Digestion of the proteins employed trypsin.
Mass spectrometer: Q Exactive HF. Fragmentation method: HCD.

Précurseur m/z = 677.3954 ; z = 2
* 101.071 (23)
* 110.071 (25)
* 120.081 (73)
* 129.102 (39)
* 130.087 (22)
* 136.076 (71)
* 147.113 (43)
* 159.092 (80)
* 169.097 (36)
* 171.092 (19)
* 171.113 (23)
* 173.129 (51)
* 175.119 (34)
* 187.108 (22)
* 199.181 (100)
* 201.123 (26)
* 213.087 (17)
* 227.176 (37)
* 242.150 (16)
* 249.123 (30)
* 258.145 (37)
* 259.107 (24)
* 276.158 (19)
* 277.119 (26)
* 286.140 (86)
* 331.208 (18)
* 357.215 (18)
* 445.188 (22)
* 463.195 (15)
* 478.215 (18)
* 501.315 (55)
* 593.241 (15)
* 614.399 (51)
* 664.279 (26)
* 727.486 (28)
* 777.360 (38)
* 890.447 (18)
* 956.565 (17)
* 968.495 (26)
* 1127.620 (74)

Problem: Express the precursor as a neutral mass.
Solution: Result 1352.776 Da; calc: (m/z − 1.00728) × 2.

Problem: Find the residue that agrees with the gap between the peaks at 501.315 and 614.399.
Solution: The residue matching the gap of 113.084 is leucine or isoleucine (L/I), residue mass 113.084.

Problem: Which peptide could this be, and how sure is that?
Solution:
1. LLGNNDIIGLGVR: 0.99

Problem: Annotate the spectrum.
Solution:
175.119	y(1)
331.208	y(3)
501.315	y(5)
614.399	y(6)
727.486	y(7)
1127.620	y(11)
227.176	b(2)
199.181	a(2)

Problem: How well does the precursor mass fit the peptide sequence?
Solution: Error -1.0 ppm vs. calculated m/z 677.3961.

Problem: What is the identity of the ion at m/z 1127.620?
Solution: The m/z 1127.620 peak is y(11), meaning the last 11 residues (GNNDIIGLGVR), charge 1+.

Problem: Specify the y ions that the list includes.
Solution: y1, y3, y5, y6, y7 and y11.

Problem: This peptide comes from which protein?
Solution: SOSS complex subunit A homolog (ints-3, W6RQY9, Caenorhabditis elegans), residues 903 to 915.